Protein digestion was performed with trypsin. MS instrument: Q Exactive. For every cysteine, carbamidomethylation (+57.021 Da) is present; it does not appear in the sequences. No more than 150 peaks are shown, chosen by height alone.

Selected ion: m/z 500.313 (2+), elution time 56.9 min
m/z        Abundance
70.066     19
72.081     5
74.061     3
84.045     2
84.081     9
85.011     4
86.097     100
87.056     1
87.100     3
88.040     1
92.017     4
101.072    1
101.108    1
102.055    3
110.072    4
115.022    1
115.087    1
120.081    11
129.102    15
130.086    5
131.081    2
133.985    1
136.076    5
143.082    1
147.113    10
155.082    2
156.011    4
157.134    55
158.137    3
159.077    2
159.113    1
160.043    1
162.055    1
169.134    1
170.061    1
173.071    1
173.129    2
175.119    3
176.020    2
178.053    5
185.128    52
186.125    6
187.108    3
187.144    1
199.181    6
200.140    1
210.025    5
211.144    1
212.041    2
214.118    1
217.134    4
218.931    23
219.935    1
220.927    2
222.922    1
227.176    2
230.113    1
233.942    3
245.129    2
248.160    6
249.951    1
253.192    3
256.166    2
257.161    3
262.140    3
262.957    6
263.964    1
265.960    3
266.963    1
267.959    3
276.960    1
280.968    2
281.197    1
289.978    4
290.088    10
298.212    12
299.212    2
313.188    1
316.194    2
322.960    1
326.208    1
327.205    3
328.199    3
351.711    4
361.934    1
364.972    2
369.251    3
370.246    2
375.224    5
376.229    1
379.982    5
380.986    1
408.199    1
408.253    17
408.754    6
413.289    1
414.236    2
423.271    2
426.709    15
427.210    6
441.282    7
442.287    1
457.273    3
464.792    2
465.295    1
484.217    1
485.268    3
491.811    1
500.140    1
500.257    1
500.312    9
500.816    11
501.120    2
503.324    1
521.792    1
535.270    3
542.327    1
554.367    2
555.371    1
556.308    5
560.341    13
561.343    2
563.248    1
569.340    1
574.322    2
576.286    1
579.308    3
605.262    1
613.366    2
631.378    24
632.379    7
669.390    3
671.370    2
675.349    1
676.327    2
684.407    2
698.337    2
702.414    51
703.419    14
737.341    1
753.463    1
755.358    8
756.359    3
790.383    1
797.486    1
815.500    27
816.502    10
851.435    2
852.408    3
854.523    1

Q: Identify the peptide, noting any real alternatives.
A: ALIAAGKLDK - 99%

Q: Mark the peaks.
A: Imm-L/I = 86.10, a2 = 157.13, b2 = 185.13, y7 = 702.41, y8 = 815.50, y6 = 631.38, y8++ = 408.25, y1-H2O = 129.10, y7 iso1 = 703.42, y5 = 560.34, b3 = 298.21, precursor++ iso1 = 500.82, y1 = 147.11, y8 iso1 = 816.50, Imm-K-NH3 = 84.08, precursor++ = 500.31, y6 iso1 = 632.38, int LI-CO = 199.18, y8++ iso1 = 408.75, int GK = 186.13, y1-NH3 = 130.09, y3 = 375.22, y7++ = 351.71, Imm-L/I iso1 = 87.10, int AGK = 257.16, a2 iso1 = 158.14, int AAGK = 328.20, b4 = 369.25, y2 = 262.14, y7-H2O = 684.41, y9++ = 464.79, int AGKL = 370.25, int LI = 227.18, int GKLD = 414.24, int IAA = 256.17, y6-H2O = 613.37, y6++ = 316.19, y5 iso1 = 561.34, Imm-D = 88.04, int AA = 143.08, y4 = 503.32, y9++ iso1 = 465.30, int IAAG = 313.19, int AA-CO = 115.09, y5-H2O = 542.33, y3 iso1 = 376.23, y8-H2O = 797.49, Imm-K = 101.11
Likely co-fragmented peptide: FPGYSAETK (2+), giving b2 = 245.13, y2 = 248.16, y5 = 535.27, y6 = 698.34, y7 = 755.36, y8 = 852.41